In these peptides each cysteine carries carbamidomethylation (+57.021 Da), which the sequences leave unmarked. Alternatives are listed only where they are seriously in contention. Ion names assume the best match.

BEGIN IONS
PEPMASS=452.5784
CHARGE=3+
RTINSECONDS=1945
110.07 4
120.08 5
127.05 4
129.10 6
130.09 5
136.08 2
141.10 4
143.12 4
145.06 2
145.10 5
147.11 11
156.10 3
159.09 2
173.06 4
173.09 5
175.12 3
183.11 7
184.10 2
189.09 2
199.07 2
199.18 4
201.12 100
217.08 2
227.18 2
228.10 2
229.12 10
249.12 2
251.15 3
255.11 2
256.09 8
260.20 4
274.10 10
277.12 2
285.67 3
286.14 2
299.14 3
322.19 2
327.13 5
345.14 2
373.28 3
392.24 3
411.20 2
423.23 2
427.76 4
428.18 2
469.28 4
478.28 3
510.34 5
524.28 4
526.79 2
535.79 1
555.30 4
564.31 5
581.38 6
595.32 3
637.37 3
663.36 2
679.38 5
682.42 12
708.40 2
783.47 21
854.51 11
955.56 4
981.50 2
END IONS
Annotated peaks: 201.12 a(2), 783.47 y(7), 682.42 y(6), 147.11 y(1), 854.51 y(8), 229.12 b(2), 274.10 int(GDT), 256.09 int(GDT-H2O), 129.10 y(1)-H2O, 581.38 y(5), 510.34 y(4), 564.31 y(11) 2+, 173.09 int(TA), 130.09 y(1)-NH3, 145.10 int(TA-CO), 260.20 y(2), 110.07 H immonium, 173.06 int(GD), 199.18 int(LL-CO), 555.30 y(11)-H2O 2+, 469.28 y(9)-H2O 2+, 427.76 y(8) 2+, 955.56 y(9), 478.28 y(9) 2+, 373.28 y(3), 392.24 y(7) 2+, 251.15 int(HL), 345.14 int(GDTA), 145.06 int(GD-CO), 423.23 int(TAHL), 199.07 int(DT-H2O), 189.09 int(DT-CO), 217.08 int(DT), 526.79 y(10)-H2O 2+, 286.14 b(3), 322.19 int(AHL), 411.20 int(TTAH), 227.18 int(LL), 535.79 y(10) 2+
Top hit: DLGDTATTAHLLK
Probability: 99%
Calculated mass: 1354.7092 Da
Precursor mass error: +3.0 ppm
Explained intensity: 80%
Bond coverage: 11 of 12
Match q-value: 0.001
Protein match: Glyceraldehyde-3-phosphate dehydrogenase (gap, A0A2A2UIN4)
Observed mass: 1354.713 Da
Specificity: one end was not made by the enzyme
Order not fixed by the main ion series: D1-L2

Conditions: The digest was prepared with trypsin. The peptide ions were fragmented by HCD; the mass spectrometer was Orbitrap Exploris 480.